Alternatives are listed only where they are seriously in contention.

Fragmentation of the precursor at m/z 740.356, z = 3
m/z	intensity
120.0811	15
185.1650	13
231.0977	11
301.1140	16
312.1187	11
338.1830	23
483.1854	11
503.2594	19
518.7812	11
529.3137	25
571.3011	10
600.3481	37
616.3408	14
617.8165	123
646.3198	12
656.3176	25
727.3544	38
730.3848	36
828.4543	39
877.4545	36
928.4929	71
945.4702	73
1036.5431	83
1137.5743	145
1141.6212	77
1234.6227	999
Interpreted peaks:
m/z 503.26: y5
m/z 616.34: y6
m/z 730.38: y7
m/z 877.45: y8
m/z 1137.57: y10
m/z 1234.62: y11
m/z 617.82: y11++
m/z 945.47: y18++
m/z 312.12: b3-H2O
m/z 483.19: b6-H2O
m/z 231.10: a2
m/z 338.18: int(SLH)
m/z 120.08: immonium F
Putative peptide: EEAGGGFSLHPPYFNLAEGAR (high, 90%)
PTMs: none | Elemental formula: C100H143N27O31 | Monoisotopic mass: 2218.0443 Da | Intensity explained: 77% | Bonds covered: 7 of 20 | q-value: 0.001 | From protein: Laminin subunit alpha-5 (LAMA5, O15230) | Location: 37-57 | Species: Homo sapiens | Observed mass: 2218.046 Da

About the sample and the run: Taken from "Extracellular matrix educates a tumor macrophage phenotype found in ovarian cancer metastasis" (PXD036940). This one is from Homo sapiens. The sample: clinical group: ovarian cancer metastasis; extract: ECM enrichment, urea solubilization, trypsin digest. The digesting enzyme was trypsin. The instrument was Q Exactive.